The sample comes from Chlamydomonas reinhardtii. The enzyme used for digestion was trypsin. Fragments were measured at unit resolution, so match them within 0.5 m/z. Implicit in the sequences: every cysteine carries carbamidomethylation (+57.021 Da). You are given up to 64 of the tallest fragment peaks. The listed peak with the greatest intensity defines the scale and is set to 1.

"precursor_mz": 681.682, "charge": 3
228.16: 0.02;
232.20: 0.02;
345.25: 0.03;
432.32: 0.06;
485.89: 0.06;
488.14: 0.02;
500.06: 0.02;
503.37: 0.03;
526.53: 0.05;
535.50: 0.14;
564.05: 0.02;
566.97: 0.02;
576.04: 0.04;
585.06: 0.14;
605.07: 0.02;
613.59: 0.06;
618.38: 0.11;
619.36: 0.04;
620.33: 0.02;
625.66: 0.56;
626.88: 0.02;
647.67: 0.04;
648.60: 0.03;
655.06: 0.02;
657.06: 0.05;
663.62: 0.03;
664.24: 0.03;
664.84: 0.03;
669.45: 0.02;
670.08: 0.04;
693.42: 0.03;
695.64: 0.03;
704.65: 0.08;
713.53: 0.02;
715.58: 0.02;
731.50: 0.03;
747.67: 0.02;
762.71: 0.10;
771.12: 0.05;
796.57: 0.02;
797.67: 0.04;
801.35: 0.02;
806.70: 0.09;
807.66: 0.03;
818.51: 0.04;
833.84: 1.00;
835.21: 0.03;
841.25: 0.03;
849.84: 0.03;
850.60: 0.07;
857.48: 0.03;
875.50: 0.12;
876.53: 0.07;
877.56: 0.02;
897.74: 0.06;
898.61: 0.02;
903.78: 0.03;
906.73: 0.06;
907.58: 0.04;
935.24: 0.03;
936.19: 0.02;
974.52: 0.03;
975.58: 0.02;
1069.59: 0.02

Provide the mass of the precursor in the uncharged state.
The value is 2042.024 Da, the product of (m/z − 1.00728) and 3.

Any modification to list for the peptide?
Modifications to report: none.

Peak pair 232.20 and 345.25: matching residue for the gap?
Here the gap is 113.05, a match for leucine or isoleucine (L/I) with its residue mass of 113.08.

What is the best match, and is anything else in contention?
ADSRDPSVAAVVGSLDASLGR
Estimated probability: 99%

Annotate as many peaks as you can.
232.20	y(2)
345.25	y(3)
432.32	y(4)
485.89	b(10)(2+)
503.37	y(5)
535.50	b(11)(2+)
585.06	b(12)(2+)
618.38	y(6)
619.36	y(6) 13C
657.06	b(14)(2+)
704.65	b(15)-H2O(2+)
731.50	y(7)
771.12	b(16)(2+)
806.70	b(17)(2+)
818.51	y(8)
857.48	y(9)-H2O
875.50	y(9)
876.53	y(9) 13C
974.52	y(10)
975.58	y(10) 13C
1069.59	b(11)

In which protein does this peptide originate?
Argonaute-like protein (CHLRE_04g214250v5, A0A2K3DTU5), residues 834 to 854.

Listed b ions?
b10, b11, b12, b14, b16 and b17.